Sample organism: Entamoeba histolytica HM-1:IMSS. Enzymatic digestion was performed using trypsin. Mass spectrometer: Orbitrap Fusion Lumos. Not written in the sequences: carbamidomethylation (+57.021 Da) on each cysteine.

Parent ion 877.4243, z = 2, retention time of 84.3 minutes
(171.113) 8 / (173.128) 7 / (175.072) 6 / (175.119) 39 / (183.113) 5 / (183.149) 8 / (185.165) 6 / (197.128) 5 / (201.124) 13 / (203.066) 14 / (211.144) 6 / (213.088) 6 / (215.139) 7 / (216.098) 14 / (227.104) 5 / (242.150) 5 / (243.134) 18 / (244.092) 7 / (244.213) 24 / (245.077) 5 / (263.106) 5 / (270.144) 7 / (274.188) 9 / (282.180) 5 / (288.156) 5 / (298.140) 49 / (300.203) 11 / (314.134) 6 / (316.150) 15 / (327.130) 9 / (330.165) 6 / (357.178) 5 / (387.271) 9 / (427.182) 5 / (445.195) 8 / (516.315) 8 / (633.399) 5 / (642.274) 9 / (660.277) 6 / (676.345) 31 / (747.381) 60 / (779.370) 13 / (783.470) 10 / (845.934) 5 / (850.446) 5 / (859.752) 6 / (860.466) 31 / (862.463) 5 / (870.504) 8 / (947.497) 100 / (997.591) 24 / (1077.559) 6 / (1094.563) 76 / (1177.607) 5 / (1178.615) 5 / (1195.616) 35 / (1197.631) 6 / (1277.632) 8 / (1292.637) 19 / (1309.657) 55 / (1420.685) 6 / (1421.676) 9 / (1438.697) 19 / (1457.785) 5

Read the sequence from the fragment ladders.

For precursor m/z 877.4243 and charge 2+: neutral mass 1752.834 Da.

y fragments, read from the C-terminus, starting with one water and one proton (19.018):
y1 175.119: +156.101 = R
y2 274.188: +99.069 = V
y3 387.271: +113.083 = L/I
y4 516.315: +129.044 = E
y5 676.345: +160.030 = C(+57.02)
y6 747.381: +71.036 = A
y7 860.466: +113.085 = L/I
y8 947.497: +87.031 = S
y9 1094.563: +147.066 = F
y10 1195.616: +101.053 = T
y11 1309.657: +114.041 = N
y12 1438.697: +129.040 = E
Remaining mass between the last y ion and MH+: 315.14 = residues not identified by this step

With a proton (1.007) as the starting point, the b ladder from the N-terminus reads:
b2 203.066: +202.059 = tentatively A + M, or D + S, order unknown
b3 316.150: +113.084 = L/I
b4 445.195: +129.045 = E
b6 660.277: +215.082 = tentatively N + T, or Q + S, order unknown

The steps fix [202.059]LENTFSLACELVR, where a mass stands for residues that they leave open. L is written for L/I.

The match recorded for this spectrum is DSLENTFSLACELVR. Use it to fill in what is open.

202.059 = DS (calculated 202.059)
Calculated mass 1752.835 Da; observed 1752.834 Da.

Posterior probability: 99%
Fragment matches: 175.119 is y1, 274.188 is y2, 387.271 is y3, 516.315 is y4, 676.345 is y5, 747.381 is y6, 860.466 is y7, 947.497 is y8, 1094.563 is y9, 1195.616 is y10, 1309.657 is y11, 1438.697 is y12, 203.066 is b2, 316.150 is b3, 445.195 is b4, 660.277 is b6, 1177.607 is y10-H2O, 1292.637 is y11-NH3, 1420.685 is y12-H2O, 1421.676 is y12-NH3, 298.140 is b3-H2O, 427.182 is b4-H2O, 642.274 is b6-H2O, 175.072 is a2, 288.156 is a3, 173.128 is internal SL-CO, 183.113 is internal SL-H2O, 201.124 is internal SL, 215.139 is internal LE-CO, 216.098 is internal NT, 243.134 is internal LE, 244.092 is internal EN, 330.165 is internal SLE, 357.178 is internal LEN, 1178.615 is y10-H2O isotope
Likely also present: ATPVLDNTVSVSGIDEYSPLAVIDR (3+, m/z 877.79): 270.144 is b3, 783.470 is y7, 870.504 is y8, 1277.632 is y11